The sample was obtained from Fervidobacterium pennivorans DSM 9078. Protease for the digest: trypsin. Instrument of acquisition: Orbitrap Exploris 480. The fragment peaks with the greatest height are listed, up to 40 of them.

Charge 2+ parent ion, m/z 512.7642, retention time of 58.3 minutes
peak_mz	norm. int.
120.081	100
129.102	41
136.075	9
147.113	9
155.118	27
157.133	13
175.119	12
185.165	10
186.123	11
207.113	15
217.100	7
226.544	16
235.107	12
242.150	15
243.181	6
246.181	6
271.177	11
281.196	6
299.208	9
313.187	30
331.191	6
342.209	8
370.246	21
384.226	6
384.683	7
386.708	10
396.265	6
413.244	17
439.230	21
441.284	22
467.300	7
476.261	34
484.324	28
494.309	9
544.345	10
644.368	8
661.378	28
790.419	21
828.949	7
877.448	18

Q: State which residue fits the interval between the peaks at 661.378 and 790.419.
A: That is a gap of 129.041, so it matches glutamate (E) (residue mass 129.043).

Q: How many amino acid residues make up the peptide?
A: It has 9 residues.

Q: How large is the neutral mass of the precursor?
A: The value is 1023.514 Da, the product of (m/z − 1.00728) and 2.

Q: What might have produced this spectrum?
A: FSEGKGPFR
Confidence: 0.99

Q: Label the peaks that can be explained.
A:
120.081 imm. F
175.119 y1
186.123 int GK
207.113 a2
217.100 b2-18
235.107 b2
331.191 y6(2+)
386.708 y7-18(2+)
439.230 y8(2+)
476.261 y4
661.378 y6
790.419 y7
877.448 y8

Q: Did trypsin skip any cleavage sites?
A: Missed after K5; count 1.